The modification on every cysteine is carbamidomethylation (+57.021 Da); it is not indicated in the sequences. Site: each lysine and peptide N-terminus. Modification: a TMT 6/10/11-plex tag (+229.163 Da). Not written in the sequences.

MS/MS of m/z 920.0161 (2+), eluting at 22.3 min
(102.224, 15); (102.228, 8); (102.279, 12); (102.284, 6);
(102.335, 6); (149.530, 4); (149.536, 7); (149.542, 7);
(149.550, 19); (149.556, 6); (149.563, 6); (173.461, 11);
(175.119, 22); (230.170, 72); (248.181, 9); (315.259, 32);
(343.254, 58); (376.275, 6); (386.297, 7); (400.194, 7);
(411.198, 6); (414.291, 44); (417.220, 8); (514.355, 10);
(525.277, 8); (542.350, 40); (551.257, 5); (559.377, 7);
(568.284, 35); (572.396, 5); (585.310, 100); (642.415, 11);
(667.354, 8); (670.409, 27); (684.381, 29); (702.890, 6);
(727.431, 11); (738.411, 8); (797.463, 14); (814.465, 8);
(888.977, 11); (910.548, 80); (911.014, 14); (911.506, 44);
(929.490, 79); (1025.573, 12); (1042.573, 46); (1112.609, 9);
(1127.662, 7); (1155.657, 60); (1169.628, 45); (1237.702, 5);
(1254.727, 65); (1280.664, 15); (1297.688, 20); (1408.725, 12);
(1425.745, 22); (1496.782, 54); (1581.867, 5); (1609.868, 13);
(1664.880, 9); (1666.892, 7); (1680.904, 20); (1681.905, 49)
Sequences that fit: {"LAQQGSDLIVPAGGQR": "99%"}
PTMs: only the fixed ones
Calculated mass: 1838.0213 Da
Precursor error: -2.0 ppm
Backbone bonds with an ion: 12 of 15
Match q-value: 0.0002
From protein: Arfaptin-1 (ARFIP1, P53367)
Protein positions: 88-103
Protein's organism: Homo sapiens
Peak annotations:
- y1, 175.119
- tag ion, 230.170
- a1, 315.259
- b1, 343.254
- a2, 386.297
- y4-NH3, 400.194
- internal PAGGQ, 411.198
- b2, 414.291
- y4, 417.220
- a3, 514.355
- b3, 542.350
- y6-NH3, 568.284
- y6, 585.310
- a4, 642.415
- y7-NH3, 667.354
- b4, 670.409
- y7, 684.381
- b5, 727.431
- y8, 797.463
- b6, 814.465
- y9, 910.548
- p-H2O++, 911.014
- p-NH3++, 911.506
- b7, 929.490
- y10, 1025.573
- b8, 1042.573
- y11, 1112.609
- a9, 1127.662
- b9, 1155.657
- y12, 1169.628
- b10-NH3, 1237.702
- b10, 1254.727
- y13-NH3, 1280.664
- y13, 1297.688
- y14-NH3, 1408.725
- y14, 1425.745
- y15, 1496.782

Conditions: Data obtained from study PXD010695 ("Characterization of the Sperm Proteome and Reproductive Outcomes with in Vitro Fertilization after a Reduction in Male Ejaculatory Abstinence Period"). This one is from Homo sapiens. Sample details: material: sperm from semen; clinical group: normal. Proteolytic enzyme: trypsin. Spectra from Orbitrap Fusion, fragmentation method HCD.